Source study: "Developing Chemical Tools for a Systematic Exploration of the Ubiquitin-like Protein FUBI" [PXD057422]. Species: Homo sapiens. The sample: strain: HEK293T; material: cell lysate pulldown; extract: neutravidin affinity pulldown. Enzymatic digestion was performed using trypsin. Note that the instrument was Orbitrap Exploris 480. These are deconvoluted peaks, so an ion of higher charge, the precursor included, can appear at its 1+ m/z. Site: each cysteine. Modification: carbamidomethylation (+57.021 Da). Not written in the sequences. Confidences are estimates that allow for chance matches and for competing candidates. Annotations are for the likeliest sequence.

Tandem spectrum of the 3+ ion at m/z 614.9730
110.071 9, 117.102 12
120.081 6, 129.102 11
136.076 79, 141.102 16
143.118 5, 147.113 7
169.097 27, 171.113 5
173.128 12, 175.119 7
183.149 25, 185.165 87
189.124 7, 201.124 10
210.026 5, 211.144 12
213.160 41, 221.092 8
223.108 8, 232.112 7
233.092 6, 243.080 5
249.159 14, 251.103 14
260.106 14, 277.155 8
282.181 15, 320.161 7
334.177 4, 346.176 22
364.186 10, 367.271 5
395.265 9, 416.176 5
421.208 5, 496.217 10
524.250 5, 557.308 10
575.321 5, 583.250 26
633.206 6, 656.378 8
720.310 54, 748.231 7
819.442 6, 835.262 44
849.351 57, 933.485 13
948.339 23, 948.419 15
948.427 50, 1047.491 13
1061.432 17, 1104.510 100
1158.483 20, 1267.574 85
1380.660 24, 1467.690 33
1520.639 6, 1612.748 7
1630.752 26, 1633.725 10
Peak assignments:
y1 +R 175.119
y4 +GTM[+31.9898] 496.217
y5 +S 583.250
y6 +H 720.310
y7 +E 849.351
y8 +V 948.419
y9 +V 1047.491
y9 2+ 524.250
y10 +G 1104.510
y11 +Y 1267.574
y12 +L 1380.660
y13 +S 1467.690
y14 +Y 1630.752
b2 +VL 213.160
y7-H2O 2+ 416.176
y14-H2O 1612.748
a2 185.165
SL-CO internal 173.128
SL internal 201.124
YG internal 221.092
YS-CO internal 223.108
YS-H2O internal 233.092
LY-CO internal 249.159
YS internal 251.103
LY internal 277.155
YGV internal 320.161
LYG internal 334.177
LYS-H2O internal 346.176
LYS internal 364.186
SLYG internal 421.208
Imm-H 110.071
Imm-Y 136.076
Proposed peptides: {"VLYSLYGVVEHSGTM[+31.9898]R": "85%"}
Calculated monoisotopic mass: 1841.8982 Da
Share of listed intensity explained: 66%
From protein: Ubiquitin carboxyl-terminal hydrolase 16 (USP16, Q9Y5T5)
Location: 740-755
Precursor neutral mass: 1841.897 Da